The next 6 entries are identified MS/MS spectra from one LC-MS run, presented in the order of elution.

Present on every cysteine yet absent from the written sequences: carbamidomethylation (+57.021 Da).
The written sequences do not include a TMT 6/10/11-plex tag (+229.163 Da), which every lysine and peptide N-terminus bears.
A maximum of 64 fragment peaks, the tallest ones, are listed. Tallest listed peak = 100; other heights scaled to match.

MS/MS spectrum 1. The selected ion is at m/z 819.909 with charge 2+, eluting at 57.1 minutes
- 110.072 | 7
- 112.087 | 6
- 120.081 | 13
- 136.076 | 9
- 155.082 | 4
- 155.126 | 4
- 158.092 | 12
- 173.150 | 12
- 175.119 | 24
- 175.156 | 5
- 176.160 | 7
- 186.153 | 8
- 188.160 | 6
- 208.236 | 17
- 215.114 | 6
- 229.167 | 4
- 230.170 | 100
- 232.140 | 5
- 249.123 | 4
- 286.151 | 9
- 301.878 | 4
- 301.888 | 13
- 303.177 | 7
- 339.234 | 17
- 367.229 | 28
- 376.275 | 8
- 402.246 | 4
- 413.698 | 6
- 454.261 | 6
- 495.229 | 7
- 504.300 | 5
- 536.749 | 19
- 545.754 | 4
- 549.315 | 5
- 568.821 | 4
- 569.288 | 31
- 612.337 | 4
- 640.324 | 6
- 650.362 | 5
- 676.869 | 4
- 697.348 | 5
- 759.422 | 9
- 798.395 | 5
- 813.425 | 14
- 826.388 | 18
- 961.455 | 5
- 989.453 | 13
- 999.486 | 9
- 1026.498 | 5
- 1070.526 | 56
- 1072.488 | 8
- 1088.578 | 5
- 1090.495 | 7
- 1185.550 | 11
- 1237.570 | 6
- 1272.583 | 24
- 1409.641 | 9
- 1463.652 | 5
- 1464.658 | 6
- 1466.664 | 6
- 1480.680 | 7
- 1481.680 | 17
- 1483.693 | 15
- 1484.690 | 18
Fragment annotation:
| m/z | ion |
|---|---|
| 175.119 | y1 +R |
| 232.140 | y2 +G |
| 303.177 | y3 +A |
| 402.246 | y4 +V |
| 549.315 | y5 +F |
| 650.362 | y6 +T |
| 813.425 | y7 +Y |
| 999.486 | y9 +GE |
| 1070.526 | y10 +A |
| 1185.550 | y11 +D |
| 1272.583 | y12 +S |
| 367.229 | b1 +H |
| 454.261 | b2 +S |
| 569.288 | b3 +D |
| 640.324 | b4 +A |
| 697.348 | b5 +G |
| 826.388 | b6 +E |
| 413.698 | b6^2 |
| 989.453 | b7 +Y |
| 495.229 | b7^2 |
| 1090.495 | b8 +T |
| 545.754 | b8^2 |
| 1237.570 | b9 +F |
| 158.092 | y1-17 |
| 215.114 | y2-17 |
| 286.151 | y3-17 |
| 1072.488 | b8-18 |
| 536.749 | b8-18^2 |
| 339.234 | a1 |
| 798.395 | a6 |
| 961.455 | a7 |
| 249.123 | internal TF |
| 110.072 | immonium H |
| 112.087 | immonium R-17 |
| 120.081 | immonium F |
| 136.076 | immonium Y |
| 230.170 | whole tag |
First choice: HSDAGEYTFVAGR
Confidence in the match: firm
Alternatives: n/a
Mods: only the fixed ones | Elemental formula: C69[13C]4H108N19[15N]O23 | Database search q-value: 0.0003 | Source protein: Titin (Ttn, A2ASS6) | Location: 3218-3230 | Measured neutral mass: 1637.803 Da

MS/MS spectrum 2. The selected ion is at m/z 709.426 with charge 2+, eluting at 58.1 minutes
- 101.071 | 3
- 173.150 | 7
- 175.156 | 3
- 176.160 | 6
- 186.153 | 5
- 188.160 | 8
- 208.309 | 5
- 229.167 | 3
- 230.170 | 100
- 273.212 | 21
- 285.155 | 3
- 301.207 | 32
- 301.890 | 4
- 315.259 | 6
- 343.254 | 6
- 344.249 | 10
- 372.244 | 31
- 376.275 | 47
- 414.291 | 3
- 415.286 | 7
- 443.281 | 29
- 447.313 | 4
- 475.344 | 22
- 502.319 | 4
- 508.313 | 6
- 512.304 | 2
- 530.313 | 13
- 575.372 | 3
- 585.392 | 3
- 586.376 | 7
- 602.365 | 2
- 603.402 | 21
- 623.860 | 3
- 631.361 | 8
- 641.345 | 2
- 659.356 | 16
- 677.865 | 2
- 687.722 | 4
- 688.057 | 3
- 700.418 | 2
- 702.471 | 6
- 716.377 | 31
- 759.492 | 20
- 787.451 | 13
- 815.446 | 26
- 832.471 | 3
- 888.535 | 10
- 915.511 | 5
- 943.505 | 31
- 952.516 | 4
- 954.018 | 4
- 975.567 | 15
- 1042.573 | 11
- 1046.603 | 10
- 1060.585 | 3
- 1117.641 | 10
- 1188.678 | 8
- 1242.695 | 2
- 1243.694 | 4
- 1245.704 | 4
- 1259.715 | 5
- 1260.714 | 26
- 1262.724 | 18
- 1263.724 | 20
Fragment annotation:
| m/z | ion |
|---|---|
| 376.275 | y1 +K |
| 475.344 | y2 +V |
| 603.402 | y3 +Q |
| 702.471 | y4 +V |
| 759.492 | y5 +G |
| 888.535 | y6 +E |
| 975.567 | y7 +S |
| 1046.603 | y8 +A |
| 1117.641 | y9 +A |
| 301.207 | b1 +A |
| 372.244 | b2 +A |
| 443.281 | b3 +A |
| 530.313 | b4 +S |
| 659.356 | b5 +E |
| 716.377 | b6 +G |
| 815.446 | b7 +V |
| 943.505 | b8 +Q |
| 1042.573 | b9 +V |
| 585.392 | y3-18 |
| 586.376 | y3-17 |
| 512.304 | b4-18 |
| 641.345 | b5-18 |
| 273.212 | a1 |
| 344.249 | a2 |
| 415.286 | a3 |
| 502.319 | a4 |
| 631.361 | a5 |
| 787.451 | a7 |
| 915.511 | a8 |
| 700.418 | parent-18^2 |
| 285.155 | internal GVQ |
| 101.071 | immonium Q |
| 230.170 | whole tag |
First choice: AAASEGVQVK
Confidence in the match: firm
Alternatives: n/a
Mods: only the fixed ones | Elemental formula: C56[13C]8H110N14[15N]2O19 | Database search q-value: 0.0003 | Source protein: Methyl-CpG-binding protein 2 (Mecp2, Q9Z2D6) | Location: 201-210 | Measured neutral mass: 1416.837 Da

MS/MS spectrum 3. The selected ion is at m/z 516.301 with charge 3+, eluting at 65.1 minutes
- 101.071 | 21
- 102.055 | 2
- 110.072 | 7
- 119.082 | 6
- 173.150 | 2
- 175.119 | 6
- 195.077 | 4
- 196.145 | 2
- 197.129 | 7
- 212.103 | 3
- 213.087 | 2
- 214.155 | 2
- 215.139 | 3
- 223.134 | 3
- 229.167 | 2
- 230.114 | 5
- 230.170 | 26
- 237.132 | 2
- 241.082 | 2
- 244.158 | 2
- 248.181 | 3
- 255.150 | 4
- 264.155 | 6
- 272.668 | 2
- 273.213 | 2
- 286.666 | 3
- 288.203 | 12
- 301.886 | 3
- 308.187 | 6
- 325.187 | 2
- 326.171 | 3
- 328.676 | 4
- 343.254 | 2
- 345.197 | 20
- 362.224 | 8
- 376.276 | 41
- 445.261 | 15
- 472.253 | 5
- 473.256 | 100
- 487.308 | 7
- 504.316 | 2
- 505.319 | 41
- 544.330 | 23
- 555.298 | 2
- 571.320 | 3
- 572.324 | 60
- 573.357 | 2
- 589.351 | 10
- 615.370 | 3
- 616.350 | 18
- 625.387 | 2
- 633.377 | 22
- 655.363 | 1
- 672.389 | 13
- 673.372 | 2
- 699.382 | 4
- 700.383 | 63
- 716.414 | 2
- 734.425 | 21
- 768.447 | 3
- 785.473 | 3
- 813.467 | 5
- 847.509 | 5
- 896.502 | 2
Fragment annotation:
| m/z | ion |
|---|---|
| 376.276 | y1 +K |
| 505.319 | y2 +E |
| 633.377 | y3 +Q |
| 734.425 | y4 +T |
| 847.509 | y5 +I |
| 345.197 | b1 +D |
| 473.256 | b2 +Q |
| 572.324 | b3 +V |
| 700.383 | b4 +Q |
| 813.467 | b5 +I |
| 487.308 | y2-18 |
| 244.158 | y2-18^2 |
| 615.370 | y3-18 |
| 616.350 | y3-17 |
| 308.187 | y3-18^2 |
| 716.414 | y4-18 |
| 555.298 | b3-17 |
| 896.502 | b6-18 |
| 445.261 | a2 |
| 544.330 | a3 |
| 672.389 | a4 |
| 785.473 | a5 |
| 197.129 | internal IT-18 |
| 212.103 | internal TQ-18 |
| 215.139 | internal IT |
| 230.114 | internal TQ |
| 101.071 | immonium Q |
| 102.055 | immonium E |
| 230.170 | whole tag |
First choice: DQVQITQEK
Confidence in the match: firm
Alternatives: n/a
Mods: only the fixed ones | Elemental formula: C61[13C]8H117N15[15N]2O22 | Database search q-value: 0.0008 | Source protein: Titin (Ttn, A2ASS6) | Location: 639-647 | Measured neutral mass: 1545.881 Da

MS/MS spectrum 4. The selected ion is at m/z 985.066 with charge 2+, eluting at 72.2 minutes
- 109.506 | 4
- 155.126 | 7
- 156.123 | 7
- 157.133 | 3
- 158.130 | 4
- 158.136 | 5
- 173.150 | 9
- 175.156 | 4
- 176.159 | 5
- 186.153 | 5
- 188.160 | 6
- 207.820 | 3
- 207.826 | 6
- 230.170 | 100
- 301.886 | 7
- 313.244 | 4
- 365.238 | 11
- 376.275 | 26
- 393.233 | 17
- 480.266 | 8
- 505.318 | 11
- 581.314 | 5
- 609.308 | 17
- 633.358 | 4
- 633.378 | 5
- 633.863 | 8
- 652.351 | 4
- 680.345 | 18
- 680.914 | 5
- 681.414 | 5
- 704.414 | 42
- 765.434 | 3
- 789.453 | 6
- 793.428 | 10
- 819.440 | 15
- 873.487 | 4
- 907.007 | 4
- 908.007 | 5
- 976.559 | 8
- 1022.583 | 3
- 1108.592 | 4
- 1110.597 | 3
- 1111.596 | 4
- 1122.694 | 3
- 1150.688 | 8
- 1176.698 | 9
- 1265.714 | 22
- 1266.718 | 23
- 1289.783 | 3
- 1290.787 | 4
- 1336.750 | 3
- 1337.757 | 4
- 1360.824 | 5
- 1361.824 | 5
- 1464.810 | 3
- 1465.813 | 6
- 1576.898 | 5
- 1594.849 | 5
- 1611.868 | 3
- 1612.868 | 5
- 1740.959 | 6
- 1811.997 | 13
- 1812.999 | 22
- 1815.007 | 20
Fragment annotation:
| m/z | ion |
|---|---|
| 376.275 | y1 +K |
| 505.318 | y2 +E |
| 633.378 | y3 +Q |
| 704.414 | y4 +A |
| 819.440 | y5 +D |
| 1176.698 | y6 +K |
| 1289.783 | y7 +L |
| 1360.824 | y8 +A |
| 680.914 | y8^2 |
| 1576.898 | y10 +SE |
| 393.233 | b1 +Y |
| 480.266 | b2 +S |
| 609.308 | b3 +E |
| 680.345 | b4 +A |
| 793.428 | b5 +L |
| 1150.688 | b6 +K |
| 1265.714 | b7 +D |
| 633.358 | b7^2 |
| 1336.750 | b8 +A |
| 1464.810 | b9 +Q |
| 365.238 | a1 |
| 581.314 | a3 |
| 652.351 | a4 |
| 765.434 | a5 |
| 1122.694 | a6 |
| 976.559 | parent-17^2 |
| 230.170 | whole tag |
| 681.414 | y8^2+i |
| 1266.718 | b7+i |
| 1290.787 | y7+i |
| 1337.757 | b8+i |
| 1361.824 | y8+i |
First choice: YSEALKDAQEK
Confidence in the match: firm
Alternatives: n/a
Mods: only the fixed ones | Elemental formula: C79[13C]12H148N17[15N]3O27 | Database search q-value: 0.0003 | Measured neutral mass: 1968.117 Da

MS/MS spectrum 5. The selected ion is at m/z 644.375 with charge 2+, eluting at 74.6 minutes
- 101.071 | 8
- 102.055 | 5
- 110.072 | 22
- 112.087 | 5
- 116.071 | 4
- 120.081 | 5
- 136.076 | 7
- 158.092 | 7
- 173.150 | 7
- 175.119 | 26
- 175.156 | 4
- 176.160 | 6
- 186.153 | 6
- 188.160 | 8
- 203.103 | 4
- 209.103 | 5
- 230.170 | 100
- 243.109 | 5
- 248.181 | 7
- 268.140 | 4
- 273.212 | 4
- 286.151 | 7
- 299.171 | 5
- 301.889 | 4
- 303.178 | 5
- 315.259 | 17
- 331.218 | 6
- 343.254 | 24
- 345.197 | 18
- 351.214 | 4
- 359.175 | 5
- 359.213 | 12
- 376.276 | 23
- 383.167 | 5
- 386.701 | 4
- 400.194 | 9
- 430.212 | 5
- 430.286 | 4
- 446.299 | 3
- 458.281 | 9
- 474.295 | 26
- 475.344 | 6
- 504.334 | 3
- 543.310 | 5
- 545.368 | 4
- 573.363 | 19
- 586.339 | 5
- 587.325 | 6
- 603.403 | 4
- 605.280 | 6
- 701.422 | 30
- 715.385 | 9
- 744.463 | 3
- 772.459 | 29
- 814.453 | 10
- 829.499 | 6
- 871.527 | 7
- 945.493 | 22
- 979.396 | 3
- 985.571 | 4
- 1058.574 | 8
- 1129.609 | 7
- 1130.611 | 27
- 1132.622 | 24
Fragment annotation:
| m/z | ion |
|---|---|
| 175.119 | y1 +R |
| 303.178 | y2 +Q |
| 587.325 | y5 +AVN |
| 715.385 | y6 +Q |
| 814.453 | y7 +V |
| 945.493 | y8 +M |
| 343.254 | b1 +L |
| 474.295 | b2 +M |
| 573.363 | b3 +V |
| 701.422 | b4 +Q |
| 772.459 | b5 +A |
| 871.527 | b6 +V |
| 985.571 | b7 +N |
| 158.092 | y1-17 |
| 286.151 | y2-17 |
| 400.194 | y3-17 |
| 315.259 | a1 |
| 446.299 | a2 |
| 545.368 | a3 |
| 744.463 | a5 |
| 299.171 | internal VQA |
| 359.175 | internal MVQ |
| 430.212 | internal MVQA |
| 101.071 | immonium Q |
| 112.087 | immonium R-17 |
| 230.170 | whole tag |
First choice: LMVQAVNQR
Confidence in the match: firm
Alternatives: n/a
Mods: only the fixed ones | Elemental formula: C52[13C]4H99N16[15N]O15S | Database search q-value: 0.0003 | Measured neutral mass: 1286.735 Da

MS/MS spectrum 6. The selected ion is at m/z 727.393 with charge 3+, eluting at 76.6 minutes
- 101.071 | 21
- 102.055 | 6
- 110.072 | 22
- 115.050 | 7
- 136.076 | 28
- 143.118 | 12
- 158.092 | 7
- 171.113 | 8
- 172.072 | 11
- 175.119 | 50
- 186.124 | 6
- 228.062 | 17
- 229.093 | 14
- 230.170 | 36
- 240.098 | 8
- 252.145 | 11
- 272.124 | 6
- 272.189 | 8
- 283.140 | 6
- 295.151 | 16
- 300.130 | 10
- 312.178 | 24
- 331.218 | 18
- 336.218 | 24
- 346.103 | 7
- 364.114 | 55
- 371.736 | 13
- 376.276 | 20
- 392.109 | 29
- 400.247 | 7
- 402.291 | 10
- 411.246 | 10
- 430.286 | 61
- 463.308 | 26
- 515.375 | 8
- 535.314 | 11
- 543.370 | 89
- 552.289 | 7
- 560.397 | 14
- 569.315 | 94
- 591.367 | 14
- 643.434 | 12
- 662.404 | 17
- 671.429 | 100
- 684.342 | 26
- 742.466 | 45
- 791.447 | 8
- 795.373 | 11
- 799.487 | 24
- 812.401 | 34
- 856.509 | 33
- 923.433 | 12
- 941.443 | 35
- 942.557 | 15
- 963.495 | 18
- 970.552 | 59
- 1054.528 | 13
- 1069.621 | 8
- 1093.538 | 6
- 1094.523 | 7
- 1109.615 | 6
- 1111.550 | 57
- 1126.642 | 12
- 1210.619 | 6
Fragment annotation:
| m/z | ion |
|---|---|
| 175.119 | y1 +R |
| 312.178 | y2 +H |
| 411.246 | y3 +V |
| 569.315 | y5 +GT |
| 684.342 | y6 +D |
| 812.401 | y7 +Q |
| 941.443 | y8 +E |
| 1054.528 | y9 +L |
| 1111.550 | y10 +G |
| 1210.619 | y11 +V |
| 331.218 | b1 +T |
| 430.286 | b2 +V |
| 543.370 | b3 +L |
| 671.429 | b4 +Q |
| 742.466 | b5 +A |
| 799.487 | b6 +G |
| 856.509 | b7 +G |
| 970.552 | b8 +N |
| 1069.621 | b9 +V |
| 1126.642 | b10 +G |
| 158.092 | y1-17 |
| 295.151 | y2-17 |
| 552.289 | y5-17 |
| 795.373 | y7-17 |
| 923.433 | y8-18 |
| 1093.538 | y10-18 |
| 1094.523 | y10-17 |
| 1109.615 | b10-17 |
| 402.291 | a2 |
| 515.375 | a3 |
| 643.434 | a4 |
| 942.557 | a8 |
| 115.050 | internal GG |
| 143.118 | internal GL-28 |
| 171.113 | internal GL |
| 172.072 | internal GN |
| 229.093 | internal GGN |
| 300.130 | internal AGGN |
| 101.071 | immonium Q |
| 102.055 | immonium E |
| 110.072 | immonium H |
| 230.170 | whole tag |
First choice: TVLQAGGNVGLEQDGTVHR
Confidence in the match: firm
Alternatives: n/a
Mods: only the fixed ones | Elemental formula: C89[13C]4H155N28[15N]O31 | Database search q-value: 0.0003 | Source protein: Obscurin (Obscn, A2AAJ9) | Location: 2849-2867 | Measured neutral mass: 2179.157 Da

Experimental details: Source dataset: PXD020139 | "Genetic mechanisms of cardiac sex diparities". Source species: Mus musculus. The sample: material: heart; mixed conditions: sexes and strains or genotypes in one TMT set; fraction: 3. Peptides were generated by digestion with trypsin. Mass spectrometer: Q Exactive HF. Fragmentation method: HCD.